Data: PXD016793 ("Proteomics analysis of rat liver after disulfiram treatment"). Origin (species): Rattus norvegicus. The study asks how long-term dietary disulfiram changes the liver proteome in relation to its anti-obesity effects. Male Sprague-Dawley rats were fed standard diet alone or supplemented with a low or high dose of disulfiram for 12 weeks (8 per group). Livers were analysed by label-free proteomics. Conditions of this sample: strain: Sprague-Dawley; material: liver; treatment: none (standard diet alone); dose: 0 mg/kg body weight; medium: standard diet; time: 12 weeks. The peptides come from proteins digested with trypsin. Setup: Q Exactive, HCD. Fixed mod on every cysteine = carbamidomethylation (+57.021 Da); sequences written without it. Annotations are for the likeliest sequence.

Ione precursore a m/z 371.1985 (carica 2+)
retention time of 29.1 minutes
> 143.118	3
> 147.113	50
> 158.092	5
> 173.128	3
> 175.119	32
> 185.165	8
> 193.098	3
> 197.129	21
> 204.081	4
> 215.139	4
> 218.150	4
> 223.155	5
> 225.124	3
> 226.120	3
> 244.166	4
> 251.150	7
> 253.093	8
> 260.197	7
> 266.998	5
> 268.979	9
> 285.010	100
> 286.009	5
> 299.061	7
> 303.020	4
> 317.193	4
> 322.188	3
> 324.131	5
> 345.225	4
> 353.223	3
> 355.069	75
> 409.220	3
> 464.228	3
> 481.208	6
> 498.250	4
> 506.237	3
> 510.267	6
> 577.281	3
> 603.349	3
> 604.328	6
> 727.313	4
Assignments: y1 +K at 147.11, y2 +A at 218.15, y6 at 604.33, b2 +HD at 253.09, b3 +A at 324.13, b5-H2O at 506.24, b6-H2O at 577.28
Candidate peptides:
1. HDALSAK [strong]
Molecular formula: C31H52N10O11
Theoretical neutral mass: 740.3817 Da
Precursor error: +1.0 ppm
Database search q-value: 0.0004
From protein: Fumarate hydratase, mitochondrial (Fh, P14408)
Taxon: Rattus norvegicus
Precursor neutral mass: 740.382 Da
Cleavage: one end was not made by the enzyme
Order not shown by the fragments: L4-S5